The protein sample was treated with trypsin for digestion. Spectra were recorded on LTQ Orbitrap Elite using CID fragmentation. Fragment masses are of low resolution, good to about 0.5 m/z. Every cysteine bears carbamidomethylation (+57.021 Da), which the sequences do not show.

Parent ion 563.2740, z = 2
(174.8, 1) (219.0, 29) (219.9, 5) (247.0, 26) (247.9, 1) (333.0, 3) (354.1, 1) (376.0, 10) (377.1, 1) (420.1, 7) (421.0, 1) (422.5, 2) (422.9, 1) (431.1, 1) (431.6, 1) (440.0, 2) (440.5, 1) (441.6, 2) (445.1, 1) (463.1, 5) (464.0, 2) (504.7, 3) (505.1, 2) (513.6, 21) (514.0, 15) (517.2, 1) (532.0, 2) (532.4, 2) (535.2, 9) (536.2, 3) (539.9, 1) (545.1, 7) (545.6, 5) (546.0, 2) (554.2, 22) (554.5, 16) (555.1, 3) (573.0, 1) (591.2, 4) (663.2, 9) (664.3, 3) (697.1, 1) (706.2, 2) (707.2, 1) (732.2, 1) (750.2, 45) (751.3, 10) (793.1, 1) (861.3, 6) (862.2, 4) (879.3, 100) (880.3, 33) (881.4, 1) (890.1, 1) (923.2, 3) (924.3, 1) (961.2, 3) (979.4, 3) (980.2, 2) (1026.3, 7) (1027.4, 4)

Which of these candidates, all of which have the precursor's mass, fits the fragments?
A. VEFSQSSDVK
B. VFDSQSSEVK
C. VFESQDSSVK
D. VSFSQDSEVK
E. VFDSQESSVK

C
Matching b and y ions: 10 for A, 9 for B, 16 for C, 7 for D and 11 for E.

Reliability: 0.99
Fragment matches: y3 (333.0), y4 (420.1), y5 (535.2), y6 (663.2), y7 (750.2), y8 (879.3), y8++ (440.0), y9 (1026.3), y9++ (513.6), b2 (247.0), b3 (376.0), b4 (463.1), b5 (591.2), b6 (706.2), b9 (979.4), y8-H2O (861.3), y9-H2O++ (504.7), b9-H2O (961.2), a2 (219.0), precursor-H2O++ (554.2), b3 M+1 (377.1), y4 M+1 (421.0), b4 M+1 (464.0), y5 M+1 (536.2), y6 M+1 (664.3), b6 M+1 (707.2), y7 M+1 (751.3), b9 M+1 (980.2), y9 M+1 (1027.4)